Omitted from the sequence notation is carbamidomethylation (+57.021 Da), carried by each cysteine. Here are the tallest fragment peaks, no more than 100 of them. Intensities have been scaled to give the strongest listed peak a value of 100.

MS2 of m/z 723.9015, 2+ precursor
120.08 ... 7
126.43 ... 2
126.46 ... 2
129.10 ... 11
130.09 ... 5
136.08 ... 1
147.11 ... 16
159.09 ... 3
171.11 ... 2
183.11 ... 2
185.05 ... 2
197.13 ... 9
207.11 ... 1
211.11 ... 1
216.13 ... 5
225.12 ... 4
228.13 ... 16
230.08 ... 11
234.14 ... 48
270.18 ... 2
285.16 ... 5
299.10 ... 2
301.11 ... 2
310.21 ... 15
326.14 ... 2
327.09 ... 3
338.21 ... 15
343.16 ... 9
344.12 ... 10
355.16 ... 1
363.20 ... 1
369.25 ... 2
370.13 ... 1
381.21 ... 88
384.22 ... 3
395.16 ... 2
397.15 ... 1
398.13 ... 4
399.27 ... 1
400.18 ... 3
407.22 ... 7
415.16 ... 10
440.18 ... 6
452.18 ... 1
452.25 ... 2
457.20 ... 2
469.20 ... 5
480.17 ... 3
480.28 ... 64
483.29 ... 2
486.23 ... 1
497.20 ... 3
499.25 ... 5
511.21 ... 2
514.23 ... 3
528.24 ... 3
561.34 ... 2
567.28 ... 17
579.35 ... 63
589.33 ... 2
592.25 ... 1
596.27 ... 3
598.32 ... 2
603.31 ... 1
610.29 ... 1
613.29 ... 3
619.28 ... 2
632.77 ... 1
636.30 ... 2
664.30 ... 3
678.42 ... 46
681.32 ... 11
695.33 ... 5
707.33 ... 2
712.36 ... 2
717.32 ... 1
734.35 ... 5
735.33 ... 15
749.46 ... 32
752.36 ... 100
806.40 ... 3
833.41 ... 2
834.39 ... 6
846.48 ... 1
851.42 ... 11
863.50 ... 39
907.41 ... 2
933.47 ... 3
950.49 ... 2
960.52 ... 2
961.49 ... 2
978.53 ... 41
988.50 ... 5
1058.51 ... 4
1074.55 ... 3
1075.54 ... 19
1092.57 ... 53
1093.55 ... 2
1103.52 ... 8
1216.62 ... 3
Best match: QLINDNAVVVFSK 0.99
Modifications: none
Chemical formula: C65H107N17O20
Calculated monoisotopic mass: 1445.7878 Da
Intensity explained: 80%
Bond coverage: 10 of 12
Observed mass: 1445.788 Da
Residues the ladder does not order: Q1-I3
Ions assigned:
  120.08 imm. F
  129.10 y1-H2O+
  130.09 y1-NH3+
  147.11 y1+
  171.11 internal-AV
  216.13 y2-H2O+
  225.12 b2-NH3+
  228.13 internal-IN
  230.08 internal-ND
  234.14 y2+
  270.18 internal-AVV
  285.16 internal-NAV
  301.11 internal-DNA
  338.21 b3-NH3+
  343.16 internal-IND
  344.12 internal-NDN
  363.20 y3-H2O+
  381.21 y3+
  384.22 internal-NAVV
  400.18 internal-DNAV
  415.16 internal-NDNA
  452.25 b4-NH3+
  457.20 internal-INDN
  480.28 y4+
  561.34 y5-H2O+
  567.28 b5-NH3+
  579.35 y5+
  678.42 y6+
  681.32 b6-NH3+
  749.46 y7+
  752.36 b7-NH3+
  851.42 b8-NH3+
  863.50 y8+
  950.49 b9-NH3+
  961.49 y9-NH3+
  978.53 y9+
  1074.55 y10-H2O+
  1075.54 y10-NH3+
  1092.57 y10+

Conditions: The specimen is from Sordaria macrospora. Recorded for this sample: strain: R19027 (wild type); genotype: wild type; genome: PRJNA391581; material: mycelium; time: 7 days; medium: BMM liquid medium; method: trypsin digestion, pH 8. Peptides were produced with trypsin as the protease.